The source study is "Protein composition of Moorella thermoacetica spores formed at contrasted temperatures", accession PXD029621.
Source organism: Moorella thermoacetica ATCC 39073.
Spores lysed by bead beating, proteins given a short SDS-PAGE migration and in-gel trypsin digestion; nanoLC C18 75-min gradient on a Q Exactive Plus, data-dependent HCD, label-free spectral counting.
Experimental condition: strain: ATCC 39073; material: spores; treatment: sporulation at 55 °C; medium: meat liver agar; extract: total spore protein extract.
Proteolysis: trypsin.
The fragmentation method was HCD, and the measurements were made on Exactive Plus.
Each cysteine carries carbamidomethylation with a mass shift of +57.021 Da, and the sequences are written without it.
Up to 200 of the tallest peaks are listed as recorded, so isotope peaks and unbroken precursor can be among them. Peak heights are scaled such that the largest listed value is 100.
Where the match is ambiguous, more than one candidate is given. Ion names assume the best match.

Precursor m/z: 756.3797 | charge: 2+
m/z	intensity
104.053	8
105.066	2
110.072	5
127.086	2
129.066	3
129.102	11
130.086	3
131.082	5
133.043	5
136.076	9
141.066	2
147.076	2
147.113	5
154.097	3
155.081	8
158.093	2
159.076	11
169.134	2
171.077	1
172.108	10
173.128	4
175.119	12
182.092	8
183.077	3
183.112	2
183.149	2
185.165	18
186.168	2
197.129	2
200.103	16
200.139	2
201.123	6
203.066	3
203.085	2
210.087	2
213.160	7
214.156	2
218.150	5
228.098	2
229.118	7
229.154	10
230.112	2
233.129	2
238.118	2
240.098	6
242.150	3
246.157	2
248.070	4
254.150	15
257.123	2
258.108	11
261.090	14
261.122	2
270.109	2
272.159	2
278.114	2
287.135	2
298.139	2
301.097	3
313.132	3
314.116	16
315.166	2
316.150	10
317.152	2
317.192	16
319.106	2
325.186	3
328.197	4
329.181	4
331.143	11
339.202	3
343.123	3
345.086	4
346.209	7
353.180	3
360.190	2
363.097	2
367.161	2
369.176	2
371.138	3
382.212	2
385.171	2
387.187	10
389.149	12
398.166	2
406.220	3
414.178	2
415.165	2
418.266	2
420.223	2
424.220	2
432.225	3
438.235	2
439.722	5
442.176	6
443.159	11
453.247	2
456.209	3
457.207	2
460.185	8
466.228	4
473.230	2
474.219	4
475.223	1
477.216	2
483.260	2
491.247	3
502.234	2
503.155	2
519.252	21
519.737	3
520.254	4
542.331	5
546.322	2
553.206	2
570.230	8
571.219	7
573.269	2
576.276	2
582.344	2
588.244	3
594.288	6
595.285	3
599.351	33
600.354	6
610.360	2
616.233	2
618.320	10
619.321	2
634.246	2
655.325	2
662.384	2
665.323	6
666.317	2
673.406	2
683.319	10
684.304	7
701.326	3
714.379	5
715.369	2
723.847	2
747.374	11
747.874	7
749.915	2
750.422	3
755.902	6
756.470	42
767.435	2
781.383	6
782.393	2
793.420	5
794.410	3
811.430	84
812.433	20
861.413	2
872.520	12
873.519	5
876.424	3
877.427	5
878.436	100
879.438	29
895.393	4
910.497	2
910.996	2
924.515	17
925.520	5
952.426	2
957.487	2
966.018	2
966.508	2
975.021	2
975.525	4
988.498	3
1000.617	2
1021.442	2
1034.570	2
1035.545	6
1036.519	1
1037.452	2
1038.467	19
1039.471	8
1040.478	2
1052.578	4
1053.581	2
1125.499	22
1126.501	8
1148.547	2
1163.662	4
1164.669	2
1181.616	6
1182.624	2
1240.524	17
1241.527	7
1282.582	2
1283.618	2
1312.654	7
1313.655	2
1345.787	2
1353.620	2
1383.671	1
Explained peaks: 147.113 -> y1, 218.150 -> y2, 346.209 -> y3, 542.331 -> y5, 599.351 -> y6, 714.379 -> y7, 811.430 -> y8, 406.220 -> y8++, 924.515 -> y9, 1052.578 -> y10, 1181.616 -> y11, 1312.654 -> y12, 200.103 -> b2, 331.143 -> b3, 460.185 -> b4, 588.244 -> b5, 701.326 -> b6, 129.102 -> y1-H2O, 130.086 -> y1-NH3, 200.139 -> y2-H2O, 201.123 -> y2-NH3, 328.197 -> y3-H2O, 329.181 -> y3-NH3, 793.420 -> y8-H2O, 794.410 -> y8-NH3, 1034.570 -> y10-H2O, 1035.545 -> y10-NH3, 182.092 -> b2-H2O, 183.077 -> b2-NH3, 313.132 -> b3-H2O, 314.116 -> b3-NH3, 442.176 -> b4-H2O, 443.159 -> b4-NH3, 570.230 -> b5-H2O, 571.219 -> b5-NH3, 683.319 -> b6-H2O, 684.304 -> b6-NH3, 895.393 -> b8-H2O, 952.426 -> b9-H2O, 1148.547 -> b11-H2O, 172.108 -> a2, 747.374 -> prec-H2O++, 127.086 -> int(GP-CO), 155.081 -> int(GP), 169.134 -> int(PV-CO), 197.129 -> int(PV), 203.085 -> int(AM), 214.156 -> int(QL-CO), 230.112 -> int(EQ-CO), 240.098 -> int(EQ-H2O), 242.150 -> int(QL), 254.150 -> int(GPV), 258.108 -> int(EQ), 261.090 -> int(ME), 270.109 -> int(PDG), 325.186 -> int(PVQ), 339.202 -> int(QLP), 367.161 -> int(PDGP), 369.176 -> int(DGPV), 371.138 -> int(MEQ-H2O), 389.149 -> int(MEQ), 466.228 -> int(PDGPV), 502.234 -> int(MEQL), 594.288 -> int(PDGPVQ), 104.053 -> imm. M, 600.354 -> y6 13C, 747.874 -> prec-H2O++ 13C, 812.433 -> y8 13C, 925.520 -> y9 13C, 1053.581 -> y10 13C, 1182.624 -> y11 13C, 1313.655 -> y12 13C
Best match: QAMEQLPDGPVQAK (99%)
Modified residues: none
Chemical formula: C64H106N18O22S
Calculated mass: 1510.7450 Da
Precursor error: -0.1 ppm
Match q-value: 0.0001
Precursor neutral mass: 1510.745 Da
Residues the ladder does not order: Q1-A2, P10-V11
Likely interfering peptide: ASLDSCPYVSDAAR, 2+, precursor 756.34. Ions: 159.076 -> b2, 175.119 -> y1, 246.157 -> y2, 272.159 -> b3, 317.192 -> y3, 387.187 -> b4, 474.219 -> b5, 519.252 -> y5, 618.320 -> y6, 634.246 -> b6, 781.383 -> y7, 878.436 -> y8, 1038.467 -> y9, 1125.499 -> y10, 1240.524 -> y11